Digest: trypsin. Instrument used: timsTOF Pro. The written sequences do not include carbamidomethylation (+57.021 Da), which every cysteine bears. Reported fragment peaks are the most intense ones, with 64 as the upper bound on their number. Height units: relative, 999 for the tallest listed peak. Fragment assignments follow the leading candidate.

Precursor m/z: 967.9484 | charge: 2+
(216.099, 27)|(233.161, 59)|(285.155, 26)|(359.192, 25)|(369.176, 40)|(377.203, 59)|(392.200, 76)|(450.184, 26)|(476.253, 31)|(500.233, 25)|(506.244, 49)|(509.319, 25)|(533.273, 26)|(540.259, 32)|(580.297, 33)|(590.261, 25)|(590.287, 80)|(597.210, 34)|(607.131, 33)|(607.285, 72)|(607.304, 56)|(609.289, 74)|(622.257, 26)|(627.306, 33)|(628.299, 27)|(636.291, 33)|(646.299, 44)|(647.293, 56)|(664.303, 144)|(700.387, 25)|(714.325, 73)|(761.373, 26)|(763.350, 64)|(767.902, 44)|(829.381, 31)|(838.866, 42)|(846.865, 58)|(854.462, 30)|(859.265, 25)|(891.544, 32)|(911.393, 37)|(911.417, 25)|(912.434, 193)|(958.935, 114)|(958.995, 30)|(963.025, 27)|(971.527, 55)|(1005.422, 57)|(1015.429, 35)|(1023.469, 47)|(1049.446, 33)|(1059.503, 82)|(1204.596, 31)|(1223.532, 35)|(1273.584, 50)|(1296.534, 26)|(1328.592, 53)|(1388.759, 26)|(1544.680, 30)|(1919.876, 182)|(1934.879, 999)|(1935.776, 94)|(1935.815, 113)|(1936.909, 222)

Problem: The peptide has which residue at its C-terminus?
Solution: Lysine, written K.

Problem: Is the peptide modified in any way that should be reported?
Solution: Nope.

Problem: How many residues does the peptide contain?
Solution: It contains 17 residues.

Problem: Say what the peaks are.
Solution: 377.20 (y3); 540.26 (y4); 627.31 (y5); 714.33 (y6); 912.43 (y8); 1059.50 (y9); 636.29 (y11++); 1328.59 (y12); 911.39 (y16++); 392.20 (b3); 506.24 (b4); 607.29 (b5); 664.30 (b6); 761.37 (b7); 1023.47 (b9); 359.19 (y3-H2O); 609.29 (y5-H2O); 763.35 (y14-H2O++); 590.26 (b5-NH3); 646.30 (b6-H2O); 647.29 (b6-NH3); 233.16 (a2); 958.94 (prec-H2O++); 1934.88 (prec)

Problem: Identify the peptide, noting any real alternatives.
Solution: LFMNTGPDFPTSSYETK
Estimated probability: 99%

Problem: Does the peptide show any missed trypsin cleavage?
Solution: No missed sites.

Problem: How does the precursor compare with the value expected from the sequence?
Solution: Calc. m/z 967.9457, error +2.8 ppm.

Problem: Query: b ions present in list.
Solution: b3, b4, b5, b6, b7 and b9.